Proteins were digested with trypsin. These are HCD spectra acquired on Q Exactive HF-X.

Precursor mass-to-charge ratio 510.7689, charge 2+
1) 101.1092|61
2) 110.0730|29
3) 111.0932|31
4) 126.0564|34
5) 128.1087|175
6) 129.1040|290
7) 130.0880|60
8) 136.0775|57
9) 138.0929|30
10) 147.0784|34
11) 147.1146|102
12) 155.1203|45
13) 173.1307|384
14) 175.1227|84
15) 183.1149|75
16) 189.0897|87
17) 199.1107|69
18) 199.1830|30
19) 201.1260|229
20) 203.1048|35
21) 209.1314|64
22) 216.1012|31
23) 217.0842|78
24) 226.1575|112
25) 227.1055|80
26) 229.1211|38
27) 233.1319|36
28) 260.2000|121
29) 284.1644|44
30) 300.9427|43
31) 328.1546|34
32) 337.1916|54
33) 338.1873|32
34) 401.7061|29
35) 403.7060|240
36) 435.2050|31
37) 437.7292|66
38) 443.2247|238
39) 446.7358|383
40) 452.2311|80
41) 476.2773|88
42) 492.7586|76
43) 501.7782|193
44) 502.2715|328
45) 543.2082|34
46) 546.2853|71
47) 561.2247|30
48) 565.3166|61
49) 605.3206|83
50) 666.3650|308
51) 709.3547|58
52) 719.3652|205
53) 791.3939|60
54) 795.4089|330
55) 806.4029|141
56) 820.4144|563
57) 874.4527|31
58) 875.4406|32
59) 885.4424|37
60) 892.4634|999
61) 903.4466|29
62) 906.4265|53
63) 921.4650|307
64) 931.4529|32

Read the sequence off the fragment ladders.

The precursor sits at m/z 510.7689 with charge 2+, so the neutral mass is 1019.523 Da.

y series read C-terminus first; origin at water plus a proton (19.018):
y1 147.1146: +128.0968 = K
y2 260.2000: +113.0854 = L/I
y4 476.2773: +216.0773 = perhaps C + L/I, or D + T, or E + S (order unknown)
y5 605.3206: +129.0433 = E
y6 719.3652: +114.0446 = N
y7 820.4144: +101.0492 = T
y8 921.4650: +101.0506 = T
Subtracting the last y ion from MH+: 99.07 = V

From these steps alone: VTTNE<216.0773>LK. I and L are not distinguished.

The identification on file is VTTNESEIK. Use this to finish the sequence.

SE accounts for the 216.0773 gap (calc. 216.075).
The peptide's calculated mass is 1019.514 Da.

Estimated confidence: 99%
Peaks accounted for: 101.1092 imm. K; 129.1040 y1-H2O; 130.0880 y1-NH3; 147.1146 y1; 173.1307 a2; 183.1149 b2-H2O; 201.1260 b2; 260.2000 y2; 284.1644 b3-H2O; 401.7061 y7-H2O^2+; 452.2311 y8-H2O^2+; 476.2773 y4; 605.3206 y5; 719.3652 y6; 820.4144 y7; 903.4466 y8-H2O; 921.4650 y8
Probable co-eluting peptide: KPETINYR (2+), giving 175.1227 y1; 226.1575 b2; 338.1873 y2; 565.3166 y4; 666.3650 y5; 795.4089 y6; 892.4634 y7